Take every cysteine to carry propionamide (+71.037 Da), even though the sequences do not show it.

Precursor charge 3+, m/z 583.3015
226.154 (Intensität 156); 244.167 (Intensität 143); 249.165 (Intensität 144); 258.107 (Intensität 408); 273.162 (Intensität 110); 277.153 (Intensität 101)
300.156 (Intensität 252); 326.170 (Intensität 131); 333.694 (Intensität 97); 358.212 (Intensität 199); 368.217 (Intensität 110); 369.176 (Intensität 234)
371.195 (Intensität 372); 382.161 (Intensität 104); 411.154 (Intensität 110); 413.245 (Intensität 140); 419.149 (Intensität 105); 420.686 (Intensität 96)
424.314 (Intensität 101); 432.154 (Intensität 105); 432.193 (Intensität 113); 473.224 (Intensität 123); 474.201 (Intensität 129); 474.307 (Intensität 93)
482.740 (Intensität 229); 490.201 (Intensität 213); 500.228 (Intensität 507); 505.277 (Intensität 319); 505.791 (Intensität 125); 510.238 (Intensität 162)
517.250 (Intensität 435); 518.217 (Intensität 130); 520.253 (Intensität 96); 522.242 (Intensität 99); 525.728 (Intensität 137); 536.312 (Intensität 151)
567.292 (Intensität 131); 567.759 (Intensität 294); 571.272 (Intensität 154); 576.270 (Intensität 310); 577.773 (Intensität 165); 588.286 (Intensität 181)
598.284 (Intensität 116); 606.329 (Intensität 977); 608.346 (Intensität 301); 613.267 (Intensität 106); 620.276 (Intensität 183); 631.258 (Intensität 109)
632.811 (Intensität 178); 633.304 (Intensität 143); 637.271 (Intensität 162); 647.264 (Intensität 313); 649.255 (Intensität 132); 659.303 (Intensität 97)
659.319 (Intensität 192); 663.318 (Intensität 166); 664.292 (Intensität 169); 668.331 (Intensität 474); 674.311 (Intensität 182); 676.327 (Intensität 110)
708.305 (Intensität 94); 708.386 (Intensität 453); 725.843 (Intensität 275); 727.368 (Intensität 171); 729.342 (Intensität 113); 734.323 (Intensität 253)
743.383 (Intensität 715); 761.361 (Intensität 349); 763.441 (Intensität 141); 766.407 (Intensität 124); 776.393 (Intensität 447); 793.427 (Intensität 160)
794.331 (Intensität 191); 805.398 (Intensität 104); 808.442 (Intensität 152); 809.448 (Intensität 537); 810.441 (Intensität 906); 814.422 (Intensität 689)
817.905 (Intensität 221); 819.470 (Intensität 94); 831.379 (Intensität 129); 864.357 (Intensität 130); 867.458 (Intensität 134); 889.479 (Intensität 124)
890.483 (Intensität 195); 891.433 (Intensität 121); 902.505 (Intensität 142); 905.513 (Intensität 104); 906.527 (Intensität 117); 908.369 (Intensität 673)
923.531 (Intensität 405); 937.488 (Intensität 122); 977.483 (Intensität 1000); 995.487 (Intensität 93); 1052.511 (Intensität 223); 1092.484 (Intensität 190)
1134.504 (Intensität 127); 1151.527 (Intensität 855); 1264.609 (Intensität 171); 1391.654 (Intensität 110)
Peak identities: [(977.483, "y8"), (606.329, "y5"), (1151.527, "y9"), (743.383, "y6"), (814.422, "y7"), (500.228, "internal HTFN"), (668.331, "y11^2"), (258.107, "internal ADA"), (371.195, "internal LADA"), (761.361, "y13^2"), (505.277, "y4"), (576.270, "y9^2"), (567.759, "y9-NH3^2"), (725.843, "y12^2"), (300.156, "internal LAD"), (817.905, "y14^2"), (358.212, "y3"), (659.319, "y11-H2O^2"), (632.811, "y10^2"), (1264.609, "y10"), (226.154, "y2-H2O"), (244.167, "y2"), (413.245, "b4"), (474.201, "internal DALC"), (1134.504, "y9-NH3"), (522.242, "internal ALCY")]
Rank 1: ILADALCYAHTFNPK, 0.99
Mods: only the fixed ones | Precursor error: +3.6 ppm | Protein match: Cytosol aminopeptidase (LAP3, P28838) | Protein's organism: Homo sapiens | Termini: one end was not made by the enzyme | Residues whose order the peaks leave open: P14-K15

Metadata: Sample: Homo sapiens. Sample details: material: cerebral cortex; clinical group: chronic traumatic encephalopathy; extract: sarkosyl-insoluble fraction. Peptides were generated by digestion with trypsin. The experiment used timsTOF Pro as its mass spectrometer.